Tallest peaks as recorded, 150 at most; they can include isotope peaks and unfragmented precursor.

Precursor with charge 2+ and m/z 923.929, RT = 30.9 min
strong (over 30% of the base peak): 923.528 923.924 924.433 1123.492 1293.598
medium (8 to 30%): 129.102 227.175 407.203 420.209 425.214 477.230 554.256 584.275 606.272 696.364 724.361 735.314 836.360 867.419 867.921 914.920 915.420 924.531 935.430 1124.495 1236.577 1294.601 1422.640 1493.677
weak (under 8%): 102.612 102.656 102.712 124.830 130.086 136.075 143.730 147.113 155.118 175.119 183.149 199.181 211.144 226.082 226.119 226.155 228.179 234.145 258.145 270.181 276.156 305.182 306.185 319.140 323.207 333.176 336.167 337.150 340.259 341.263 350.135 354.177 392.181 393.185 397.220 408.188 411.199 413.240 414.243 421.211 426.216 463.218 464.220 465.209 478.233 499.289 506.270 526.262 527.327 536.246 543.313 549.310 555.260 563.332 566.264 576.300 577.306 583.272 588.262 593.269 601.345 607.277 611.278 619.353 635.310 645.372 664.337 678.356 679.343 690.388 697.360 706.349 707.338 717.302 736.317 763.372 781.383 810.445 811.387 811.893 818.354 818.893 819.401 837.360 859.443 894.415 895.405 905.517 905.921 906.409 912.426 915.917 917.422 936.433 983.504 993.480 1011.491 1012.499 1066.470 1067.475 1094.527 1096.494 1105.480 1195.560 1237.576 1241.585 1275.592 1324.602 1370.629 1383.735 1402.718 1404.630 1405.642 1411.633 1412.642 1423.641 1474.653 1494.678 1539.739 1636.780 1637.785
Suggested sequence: [-17.0265]-QNKAEGLGMVTEEGSGEK
Confidence: 99%
Molecular formula: C75H123N21O31S | Explained intensity: 65% | Bond coverage: 16 of 17 | Protein's organism: Homo sapiens | Observed mass: 1845.843 Da | Order not shown by the fragments: Q1-N2
What each peak is:
* 129.102 = y1-H2O
* 130.086 = y1-NH3
* 147.113 = y1
* 226.082 = b2
* 258.145 = y2-H2O
* 276.156 = y2
* 333.176 = y3
* 336.167 = b3-H2O
* 337.150 = b3-NH3
* 354.177 = b3
* 397.220 = a4
* 407.203 = b4-H2O
* 408.188 = b4-NH3
* 420.209 = y4
* 421.211 = y4 isotope
* 425.214 = b4
* 426.216 = b4 isotope
* 477.230 = y5
* 478.233 = y5 isotope
* 526.262 = a5
* 536.246 = b5-H2O
* 554.256 = b5
* 555.260 = b5 isotope
* 588.262 = y6-H2O
* 593.269 = b6-H2O
* 606.272 = y6
* 607.277 = y6 isotope
* 611.278 = b6
* 696.364 = a7
* 706.349 = b7-H2O
* 707.338 = b7-NH3
* 717.302 = y7-H2O
* 724.361 = b7
* 735.314 = y7
* 736.317 = y7 isotope
* 763.372 = b8-H2O
* 781.383 = b8
* 811.387 = y16 2+
* 811.893 = y16 2+ isotope
* 818.354 = y8-H2O
* 836.360 = y8
* 837.360 = y8 isotope
* 894.415 = b9-H2O
* 895.405 = b9-NH3
* 912.426 = b9
* 914.920 = prec-H2O 2+
* 915.420 = prec-H2O 2+ isotope
* 915.917 = prec-H2O 2+ 2nd isotope
* 917.422 = y9-H2O
* 923.924 = prec 2+
* 924.433 = prec 2+ isotope
* 935.430 = y9
* 936.433 = y9 isotope
* 983.504 = a10
* 993.480 = b10-H2O
* 1011.491 = b10
* 1012.499 = b10 isotope
* 1066.470 = y10
* 1067.475 = y10 isotope
* 1094.527 = b11-H2O
* 1105.480 = y11-H2O
* 1123.492 = y11
* 1124.495 = y11 isotope
* 1236.577 = y12
* 1237.576 = y12 isotope
* 1241.585 = b12
* 1275.592 = y13-H2O
* 1293.598 = y13
* 1294.601 = y13 isotope
* 1370.629 = b13
* 1404.630 = y14-H2O
* 1405.642 = y14-H2O isotope
* 1422.640 = y14
* 1423.641 = y14 isotope
* 1493.677 = y15
* 1494.678 = y15 isotope

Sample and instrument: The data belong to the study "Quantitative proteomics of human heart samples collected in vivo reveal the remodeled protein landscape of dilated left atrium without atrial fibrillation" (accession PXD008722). Sample source (organism): Homo sapiens. Conditions of this sample: material: right atrium biopsy; clinical group: mitral valve regurgitation; fraction: 10. Enzyme used for proteolysis: trypsin. Note that the data were acquired on Q Exactive with HCD fragmentation.